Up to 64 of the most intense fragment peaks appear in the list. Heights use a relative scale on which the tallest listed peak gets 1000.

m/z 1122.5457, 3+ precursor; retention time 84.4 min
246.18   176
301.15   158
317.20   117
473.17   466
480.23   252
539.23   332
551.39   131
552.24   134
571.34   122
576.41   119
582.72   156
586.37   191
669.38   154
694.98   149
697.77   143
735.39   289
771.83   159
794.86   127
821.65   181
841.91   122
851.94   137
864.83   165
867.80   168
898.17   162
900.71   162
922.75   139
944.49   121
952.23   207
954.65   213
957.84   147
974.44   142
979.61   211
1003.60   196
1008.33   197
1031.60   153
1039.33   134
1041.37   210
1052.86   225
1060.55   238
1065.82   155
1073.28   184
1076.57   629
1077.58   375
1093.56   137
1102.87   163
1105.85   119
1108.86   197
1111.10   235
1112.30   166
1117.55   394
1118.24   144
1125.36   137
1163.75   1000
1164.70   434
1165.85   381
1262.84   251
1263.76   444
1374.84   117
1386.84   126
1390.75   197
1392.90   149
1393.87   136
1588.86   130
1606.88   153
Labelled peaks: 246.18 = y2, 317.20 = y3, 480.23 = y4, 551.39 = y5, 735.39 = y7, 979.61 = y9, 1076.57 = y10, 539.23 = y10++, 1163.75 = y11, 1262.84 = y12, 867.80 = y17++, 473.17 = b4, 586.37 = b5, 944.49 = b8, 1052.86 = b19++, 1390.75 = y14 or y26++, 1077.58 = y10 iso1, 1164.70 = y11 iso1
Putative peptide: (carb)-EGQDLDKDKLTMTLETNGAVSPEDALAYAAR
Chance of being right: 30%

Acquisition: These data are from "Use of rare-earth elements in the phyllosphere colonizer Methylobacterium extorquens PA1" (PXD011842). Sample: Methylorubrum extorquens PA1. Experimental condition: strain: PA1; material: bacterial cells. Proteins were cut into peptides with trypsin. For these measurements the instrument was Orbitrap Fusion and fragmentation was done by HCD. Fragment tolerance: 0.5 m/z.